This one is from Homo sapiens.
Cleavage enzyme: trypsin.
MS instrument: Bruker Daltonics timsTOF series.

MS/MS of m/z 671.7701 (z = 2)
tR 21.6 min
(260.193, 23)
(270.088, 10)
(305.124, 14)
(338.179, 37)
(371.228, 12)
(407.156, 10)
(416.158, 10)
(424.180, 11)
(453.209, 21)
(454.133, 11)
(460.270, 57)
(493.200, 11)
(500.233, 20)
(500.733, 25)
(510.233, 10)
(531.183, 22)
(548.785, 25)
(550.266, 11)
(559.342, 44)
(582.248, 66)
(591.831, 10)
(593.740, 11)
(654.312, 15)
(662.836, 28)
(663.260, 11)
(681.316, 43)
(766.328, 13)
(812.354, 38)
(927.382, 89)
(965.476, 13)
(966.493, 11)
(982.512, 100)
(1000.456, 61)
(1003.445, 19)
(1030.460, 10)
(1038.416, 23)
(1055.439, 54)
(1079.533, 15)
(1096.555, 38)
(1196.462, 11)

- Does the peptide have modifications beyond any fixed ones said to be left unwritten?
  Yes, namely an acetaldehyde adduct on the N-terminus and oxidation on M2.

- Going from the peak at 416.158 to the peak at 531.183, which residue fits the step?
  Between the peaks lies a gap of 115.025, matching aspartate (D), for which the residue mass is 115.027.

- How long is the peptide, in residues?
  Residues: 10.

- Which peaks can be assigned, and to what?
  338.179 -> y2 +YR, 453.209 -> y3 +D, 582.248 -> y4 +E, 681.316 -> y5 +V, 812.354 -> y6 +M, 927.382 -> y7 +D, 1055.439 -> y8 +Q, 416.158 -> b3 +(+26.02)-NM(+15.99)Q, 531.183 -> b4 +D, 1038.416 -> y8-NH3, 270.088 -> b2-H2O, 663.260 -> precursor-NH3^2

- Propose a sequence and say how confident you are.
  (+26.02)-NM(+15.99)QDMVEDYR 90%

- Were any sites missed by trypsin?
  Count: 0.

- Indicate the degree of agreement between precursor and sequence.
  Computed m/z 671.7737, giving -5.4 ppm error.

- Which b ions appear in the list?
  b3 and b4.